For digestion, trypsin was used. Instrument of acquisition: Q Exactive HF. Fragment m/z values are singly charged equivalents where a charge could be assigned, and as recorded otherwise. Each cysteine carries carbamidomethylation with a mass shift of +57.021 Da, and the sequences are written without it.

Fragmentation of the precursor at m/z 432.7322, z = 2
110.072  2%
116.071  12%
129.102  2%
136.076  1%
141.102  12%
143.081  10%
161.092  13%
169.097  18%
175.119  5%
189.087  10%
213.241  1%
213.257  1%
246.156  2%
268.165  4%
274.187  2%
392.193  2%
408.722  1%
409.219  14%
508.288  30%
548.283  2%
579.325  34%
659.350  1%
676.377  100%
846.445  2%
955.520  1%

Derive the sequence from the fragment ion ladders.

Precursor m/z 432.7322 at 2+ works out to 863.450 Da neutral mass.

We read the y series from the C-terminus, starting from water plus a proton (19.018):
y1 175.119: +156.101 = R
y2 246.156: +71.037 = A
y3 409.219: +163.063 = Y
y4 508.288: +99.069 = V
y5 579.325: +71.037 = A
y6 676.377: +97.052 = P
The gap from the last y ion to the whole peptide (MH+) is 188.08, which corresponds to possibly G + M, or S + T

From these steps alone: (188.08 Da)PAVYAR.

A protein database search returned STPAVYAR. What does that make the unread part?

ST weighs 188.080, for the gap of 188.08.
Its calculated mass is 863.450 Da, and the precursor gives 863.450.

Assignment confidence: firm, 99%
Ion assignments: y1 at 175.12 | y2 at 246.16 | y3 at 409.22 | y4 at 508.29 | y5 at 579.33 | y6 at 676.38 | b2 at 189.09 | y3-NH3 at 392.19 | y6-NH3 at 659.35 | a2 at 161.09 | PA-CO internal at 141.10 | PA internal at 169.10 | PAV internal at 268.17 | imm. Y at 136.08